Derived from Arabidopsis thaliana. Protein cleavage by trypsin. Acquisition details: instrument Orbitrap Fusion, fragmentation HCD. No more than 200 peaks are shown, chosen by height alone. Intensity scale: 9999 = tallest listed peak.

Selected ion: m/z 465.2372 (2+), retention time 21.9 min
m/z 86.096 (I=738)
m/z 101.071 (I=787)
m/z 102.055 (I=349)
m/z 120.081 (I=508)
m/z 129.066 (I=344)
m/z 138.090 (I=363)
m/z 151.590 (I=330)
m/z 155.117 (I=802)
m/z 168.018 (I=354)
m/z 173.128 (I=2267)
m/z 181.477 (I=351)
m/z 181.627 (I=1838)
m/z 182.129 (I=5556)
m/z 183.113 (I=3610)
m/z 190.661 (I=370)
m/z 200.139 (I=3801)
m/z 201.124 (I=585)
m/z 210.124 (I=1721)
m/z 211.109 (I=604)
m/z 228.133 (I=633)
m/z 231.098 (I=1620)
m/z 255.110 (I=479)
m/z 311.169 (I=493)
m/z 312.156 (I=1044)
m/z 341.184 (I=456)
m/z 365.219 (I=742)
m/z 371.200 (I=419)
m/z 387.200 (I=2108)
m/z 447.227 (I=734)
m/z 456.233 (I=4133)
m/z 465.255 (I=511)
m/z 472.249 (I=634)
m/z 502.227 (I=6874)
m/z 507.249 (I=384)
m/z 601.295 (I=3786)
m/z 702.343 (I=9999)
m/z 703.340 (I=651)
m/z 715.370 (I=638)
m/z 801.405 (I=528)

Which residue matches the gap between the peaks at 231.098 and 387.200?
Subtraction gives 156.102, which matches the residue mass of arginine (R) (156.101).

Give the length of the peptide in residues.
8 residues long.

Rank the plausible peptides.
QVTVDRPD
Est. probability: 99%

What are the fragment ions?
231.098 = y2, 387.200 = y3, 502.227 = y4, 601.295 = y5, 702.343 = y6, 801.405 = y7, 228.133 = b2, 210.124 = b2-H2O, 211.109 = b2-NH3, 311.169 = b3-H2O, 312.156 = b3-NH3, 341.184 = b6-H2O 2+, 101.071 = a1, 200.139 = a2, 456.233 = parent-H2O 2+, 173.128 = int VT-CO, 183.113 = int VT-H2O, 201.124 = int VT, 472.249 = int TVDR, 703.340 = y6 isotope

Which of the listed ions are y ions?
y2, y3, y4, y5, y6 and y7.

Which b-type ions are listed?
b2.